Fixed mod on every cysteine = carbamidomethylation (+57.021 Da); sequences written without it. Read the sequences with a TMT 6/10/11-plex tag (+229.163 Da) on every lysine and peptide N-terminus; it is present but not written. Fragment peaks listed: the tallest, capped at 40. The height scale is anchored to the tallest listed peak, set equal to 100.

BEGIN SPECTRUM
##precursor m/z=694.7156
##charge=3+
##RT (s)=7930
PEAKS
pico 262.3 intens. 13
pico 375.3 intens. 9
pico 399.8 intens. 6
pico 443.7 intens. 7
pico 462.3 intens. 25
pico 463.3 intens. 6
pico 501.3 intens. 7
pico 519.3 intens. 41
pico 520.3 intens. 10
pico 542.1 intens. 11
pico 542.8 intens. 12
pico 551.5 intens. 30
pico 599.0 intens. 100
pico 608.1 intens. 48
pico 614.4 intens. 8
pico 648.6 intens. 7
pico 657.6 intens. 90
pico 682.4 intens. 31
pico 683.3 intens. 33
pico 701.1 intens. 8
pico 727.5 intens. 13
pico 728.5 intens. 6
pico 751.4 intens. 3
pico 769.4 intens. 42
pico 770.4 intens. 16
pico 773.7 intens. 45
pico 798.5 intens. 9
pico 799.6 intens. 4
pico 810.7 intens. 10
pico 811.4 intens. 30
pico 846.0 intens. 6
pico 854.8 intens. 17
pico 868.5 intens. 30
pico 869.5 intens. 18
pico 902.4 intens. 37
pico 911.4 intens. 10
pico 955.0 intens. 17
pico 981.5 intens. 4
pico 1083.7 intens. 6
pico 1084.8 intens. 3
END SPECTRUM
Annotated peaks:
y2	262.3
y3	375.3
b6++	399.8
y4	462.3
y4 13C	463.3
b3	501.3
y5	519.3
y5 13C	520.3
b9-H2O++ or b9-NH3++	542.8
b9++	551.5
b10-H2O++ or y11++	599.0
b10++	608.1
b4	614.4
b11-H2O++	648.6
b11++	657.6
y6	682.4
b12++	701.1
b5	727.5
b5 13C	728.5
y7-H2O	751.4
y7	769.4
y7 13C	770.4
b13-H2O++	773.7
b6	798.5
b6 13C	799.6
b14++	811.4
b15++	854.8
y8	868.5
b16++	911.4
y9	981.5
Suggested sequence: DGVLIASDTLVSYGSLSR
Match probability: 99%
Formula: C88[13C]4H153N22[15N]O31
Calculated monoisotopic mass: 2081.1207 Da
Precursor mass error: +2.0 ppm
Share of listed intensity explained: 82%
Bonds covered: 12 of 17
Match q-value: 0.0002
Taxon: Paratrimastix pyriformis
Neutral mass: 2081.125 Da
Order taken from the database: D1-V3, S7-T9, S17-R18

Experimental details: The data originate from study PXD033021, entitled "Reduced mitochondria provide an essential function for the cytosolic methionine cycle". Source organism: Paratrimastix pyriformis. The sample: material: cells; tmt channels: differential centrifugation subcellular fractions (LOPIT). Protein cleavage by trypsin. The mass spectrometer used was Orbitrap Fusion, with CID as the fragmentation method. Fragments were measured at unit resolution, so match them within 0.5 m/z.